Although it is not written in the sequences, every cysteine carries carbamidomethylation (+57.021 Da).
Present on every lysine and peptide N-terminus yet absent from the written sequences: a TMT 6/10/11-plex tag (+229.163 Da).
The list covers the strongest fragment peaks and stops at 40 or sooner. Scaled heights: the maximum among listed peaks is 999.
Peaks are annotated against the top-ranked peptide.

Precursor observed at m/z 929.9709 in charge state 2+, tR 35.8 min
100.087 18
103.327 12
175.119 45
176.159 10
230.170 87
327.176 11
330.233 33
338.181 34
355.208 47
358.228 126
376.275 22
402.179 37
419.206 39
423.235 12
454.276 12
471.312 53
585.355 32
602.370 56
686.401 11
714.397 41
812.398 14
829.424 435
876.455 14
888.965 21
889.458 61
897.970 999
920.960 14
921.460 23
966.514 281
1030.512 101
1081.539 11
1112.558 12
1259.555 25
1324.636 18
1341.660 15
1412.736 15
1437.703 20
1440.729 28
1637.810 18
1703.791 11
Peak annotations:
175.119 y1
419.206 y3
1030.512 y8
358.228 b1
471.312 b2
585.355 b3
714.397 b4
829.424 b5
1112.558 b7
1341.660 b9
1440.729 b10
355.208 y3-CH4SO
402.179 y3-NH3
454.276 y4-CH4SO
966.514 y8-CH4SO
1081.539 y9-CH4SO
1437.703 y12-CH4SO
812.398 b5-NH3
1324.636 b9-NH3
330.233 a1
686.401 a4
1412.736 a10
897.970 parent-CH4SO++
920.960 parent-H2O++
921.460 parent-NH3++
230.170 tag ion
Call: QLNEDPWTQVPM(+15.99)R [0.99]
Chemical formula: C78[13C]4H128N21[15N]O25S | Theoretical neutral mass: 1857.9246 Da | Error: +1.4 ppm | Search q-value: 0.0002 | Protein match: Small ribosomal subunit protein bS1 (DQK91_03295, A0A6P1ZKT8) | Protein positions: 451-463 | Species: Oceanidesulfovibrio marinus

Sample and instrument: The sample comes from Oceanidesulfovibrio marinus. Conditions of this sample: run type: fraction series; strain: CS1; material: cells. The sample was digested using trypsin. Fragmentation: HCD; instrument: Q Exactive Plus.